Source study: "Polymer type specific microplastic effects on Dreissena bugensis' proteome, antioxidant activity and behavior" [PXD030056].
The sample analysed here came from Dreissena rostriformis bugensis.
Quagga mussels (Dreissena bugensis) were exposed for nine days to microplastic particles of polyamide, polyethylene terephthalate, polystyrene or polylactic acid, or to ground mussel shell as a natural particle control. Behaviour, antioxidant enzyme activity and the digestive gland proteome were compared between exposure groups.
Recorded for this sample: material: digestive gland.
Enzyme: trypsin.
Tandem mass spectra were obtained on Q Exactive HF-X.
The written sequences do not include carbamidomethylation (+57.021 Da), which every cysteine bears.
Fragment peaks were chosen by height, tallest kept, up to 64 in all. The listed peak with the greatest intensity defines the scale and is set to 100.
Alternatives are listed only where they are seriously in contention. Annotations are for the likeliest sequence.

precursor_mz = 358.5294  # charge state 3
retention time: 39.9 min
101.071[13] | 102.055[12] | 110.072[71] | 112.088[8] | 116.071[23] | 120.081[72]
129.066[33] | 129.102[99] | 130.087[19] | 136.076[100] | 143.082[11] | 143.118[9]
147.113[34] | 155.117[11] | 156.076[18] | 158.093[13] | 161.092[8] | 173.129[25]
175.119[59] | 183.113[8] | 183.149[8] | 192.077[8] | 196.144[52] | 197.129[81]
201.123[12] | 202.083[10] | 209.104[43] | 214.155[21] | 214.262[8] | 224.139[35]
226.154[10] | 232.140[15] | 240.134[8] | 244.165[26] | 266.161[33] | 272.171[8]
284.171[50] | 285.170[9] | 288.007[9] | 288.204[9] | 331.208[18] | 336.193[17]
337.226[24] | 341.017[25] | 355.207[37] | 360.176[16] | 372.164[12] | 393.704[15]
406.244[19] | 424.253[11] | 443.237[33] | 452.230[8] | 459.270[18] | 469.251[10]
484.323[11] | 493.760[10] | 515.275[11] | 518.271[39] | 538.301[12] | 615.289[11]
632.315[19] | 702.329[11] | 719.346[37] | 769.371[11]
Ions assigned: a1 = 101.071, Imm-H = 110.072, y1-18 = 129.102, y1-17 = 130.087, Imm-Y = 136.076, y1 = 147.113, a2 = 214.155, b2-18 = 224.139, y2-18 = 266.161, y2 = 284.171, b3-18 = 337.226, y3 = 355.207, y6^2 = 360.176, int. YAH = 372.164, b4-18 = 424.253, y4 = 518.271, b5-18 = 538.301, y5-17 = 615.289, y5 = 632.315, y6 = 719.346
Suggested sequence: QILSNYAHK (0.99)
Mods: none
Monoisotopic mass: 1072.5665 Da
Cleavages seen: 6 of 8
From protein: ER membrane protein complex subunit 2 (DPMN_072030, A0A9D3Z3X6)
Order not fixed by the main ion series: Q1-L3